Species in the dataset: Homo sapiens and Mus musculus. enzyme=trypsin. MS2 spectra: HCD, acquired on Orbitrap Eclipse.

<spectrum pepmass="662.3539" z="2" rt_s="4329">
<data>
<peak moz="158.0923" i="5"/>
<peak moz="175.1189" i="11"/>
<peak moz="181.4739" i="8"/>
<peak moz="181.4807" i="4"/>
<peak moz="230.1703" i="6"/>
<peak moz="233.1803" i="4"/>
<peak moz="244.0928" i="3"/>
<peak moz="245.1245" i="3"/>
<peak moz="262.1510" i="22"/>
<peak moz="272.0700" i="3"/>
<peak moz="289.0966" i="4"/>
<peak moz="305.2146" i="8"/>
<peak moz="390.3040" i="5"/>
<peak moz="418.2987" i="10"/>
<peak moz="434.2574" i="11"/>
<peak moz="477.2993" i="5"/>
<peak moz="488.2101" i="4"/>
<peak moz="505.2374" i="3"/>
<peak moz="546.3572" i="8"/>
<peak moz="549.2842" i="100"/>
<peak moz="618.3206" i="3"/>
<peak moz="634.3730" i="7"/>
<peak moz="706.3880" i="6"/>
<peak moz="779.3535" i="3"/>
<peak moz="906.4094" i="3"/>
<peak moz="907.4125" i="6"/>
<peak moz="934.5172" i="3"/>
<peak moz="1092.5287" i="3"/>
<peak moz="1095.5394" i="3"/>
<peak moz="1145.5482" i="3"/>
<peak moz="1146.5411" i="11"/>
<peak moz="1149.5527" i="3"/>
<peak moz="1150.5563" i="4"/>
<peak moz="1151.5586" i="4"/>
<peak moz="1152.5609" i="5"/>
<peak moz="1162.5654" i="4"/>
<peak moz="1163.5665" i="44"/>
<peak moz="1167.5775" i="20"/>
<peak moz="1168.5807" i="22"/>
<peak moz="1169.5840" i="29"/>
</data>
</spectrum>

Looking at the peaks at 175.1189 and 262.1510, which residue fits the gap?
Difference 87.0321, in line with serine (S) (residue mass 87.0320).

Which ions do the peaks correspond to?
- 175.1189: y1+
- 262.1510: y2+
- 505.2374: y4+
- 618.3206: y5+
- 906.4094: y7+
- 418.2987: b1+
- 546.3572: b2+
- 706.3880: b3+
- 158.0923: y1-NH3+
- 245.1245: y2-NH3+
- 488.2101: y4-NH3+
- 390.3040: a1+
- 305.2146: whole tag

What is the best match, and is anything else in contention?
1) [+304.2071]-LQC[+57.0215]LNESR - confident, 99%

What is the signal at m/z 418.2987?
The ion b1+ accounts for m/z 418.2987: the first residue (L), charge 1+.

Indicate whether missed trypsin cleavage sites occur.
Missed cleavages: none.

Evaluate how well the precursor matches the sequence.
Since the calculated m/z is 662.3541, the error works out to -0.4 ppm.

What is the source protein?
PITH domain-containing protein 1 (PITHD1, Q9GZP4, Homo sapiens), residues 40 to 47 (not unique: other genes encoding it, 1).